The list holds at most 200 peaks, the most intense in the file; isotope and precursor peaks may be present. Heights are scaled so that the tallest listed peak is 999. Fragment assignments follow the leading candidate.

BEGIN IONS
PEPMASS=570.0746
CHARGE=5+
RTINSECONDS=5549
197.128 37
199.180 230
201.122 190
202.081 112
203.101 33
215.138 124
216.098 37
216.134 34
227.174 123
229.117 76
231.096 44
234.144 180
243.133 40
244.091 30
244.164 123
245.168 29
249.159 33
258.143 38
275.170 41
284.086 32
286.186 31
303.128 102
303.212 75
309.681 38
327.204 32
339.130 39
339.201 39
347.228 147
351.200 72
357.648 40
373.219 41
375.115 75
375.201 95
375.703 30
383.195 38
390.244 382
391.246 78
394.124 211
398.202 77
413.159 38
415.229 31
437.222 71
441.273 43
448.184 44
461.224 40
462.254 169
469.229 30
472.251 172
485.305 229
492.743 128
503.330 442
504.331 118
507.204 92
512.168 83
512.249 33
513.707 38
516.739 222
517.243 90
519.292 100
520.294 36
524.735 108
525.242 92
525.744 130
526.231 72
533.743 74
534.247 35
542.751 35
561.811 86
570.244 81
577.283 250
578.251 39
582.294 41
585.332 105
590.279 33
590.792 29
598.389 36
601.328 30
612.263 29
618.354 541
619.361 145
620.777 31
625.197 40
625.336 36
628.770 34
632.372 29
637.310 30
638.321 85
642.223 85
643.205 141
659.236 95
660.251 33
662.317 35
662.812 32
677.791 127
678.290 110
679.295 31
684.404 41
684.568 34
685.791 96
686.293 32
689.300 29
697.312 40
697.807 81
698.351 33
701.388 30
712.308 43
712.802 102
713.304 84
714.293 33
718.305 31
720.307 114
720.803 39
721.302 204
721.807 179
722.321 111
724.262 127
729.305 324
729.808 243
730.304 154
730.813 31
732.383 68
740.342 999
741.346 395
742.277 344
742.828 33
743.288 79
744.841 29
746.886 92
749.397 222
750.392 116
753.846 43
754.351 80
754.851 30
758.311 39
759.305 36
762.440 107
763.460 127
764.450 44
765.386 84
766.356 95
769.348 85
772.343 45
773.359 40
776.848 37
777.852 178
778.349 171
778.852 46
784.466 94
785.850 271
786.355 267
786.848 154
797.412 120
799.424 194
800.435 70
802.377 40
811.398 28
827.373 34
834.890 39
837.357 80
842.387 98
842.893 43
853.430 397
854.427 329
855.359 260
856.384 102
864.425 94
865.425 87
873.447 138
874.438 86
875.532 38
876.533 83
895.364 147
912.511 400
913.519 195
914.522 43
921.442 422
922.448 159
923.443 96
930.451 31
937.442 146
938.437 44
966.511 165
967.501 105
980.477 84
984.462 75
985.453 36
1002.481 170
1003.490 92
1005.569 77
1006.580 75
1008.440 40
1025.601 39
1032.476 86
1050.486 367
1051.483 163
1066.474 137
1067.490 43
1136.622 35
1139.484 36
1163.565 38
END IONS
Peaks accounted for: 303.212 = y2+, 390.244 = y3+, 503.330 = y4+, 618.354 = y5+, 309.681 = y5++, 749.397 = y6+, 375.201 = y6++, 864.425 = y7+, 921.442 = y8+, 461.224 = y8++, 1050.486 = y9+, 525.744 = y9++, 1163.565 = y10+, 582.294 = y10++, 773.359 = y20+++, 201.122 = b2+, 785.850 = b14++, 842.387 = b15++, 286.186 = y2-NH3+, 373.219 = y3-NH3+, 601.328 = y5-NH3+, 1032.476 = y9-H2O+, 516.739 = y9-H2O++, 398.202 = b4-H2O+, 590.279 = b10-NH3++, 776.848 = b14-H2O++, 303.128 = int SNT, 375.115 = int SDGD, 375.703 = y6++ isotope, 391.246 = y3+ isotope, 504.331 = y4+ isotope, 517.243 = y9-H2O++ isotope, 619.361 = y5+ isotope, 786.355 = b14++ isotope, 842.893 = b15++ isotope, 865.425 = y7+ isotope, 922.448 = y8+ isotope, 923.443 = y8+ 2nd isotope, 1051.483 = y9+ isotope
Top candidate: ISNTLM[+15.9949]HVFHSDGDLIEGDMDLSKR [probable, 90%]
Chemical formula: C120H192N34O42S2
Calculated mass: 2845.3375 Da
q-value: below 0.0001
Order not shown by the fragments: I1-S2, N3-L5, M6-D14, K24-R25

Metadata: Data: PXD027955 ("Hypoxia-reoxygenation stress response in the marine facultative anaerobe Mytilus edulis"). Sample source (organism): Mytilus edulis. Experimental condition: material: digestive gland mitochondria; extract: phosphoprotein enrichment; treatment: normoxic control. The digesting enzyme was trypsin. For these measurements the instrument was Q Exactive.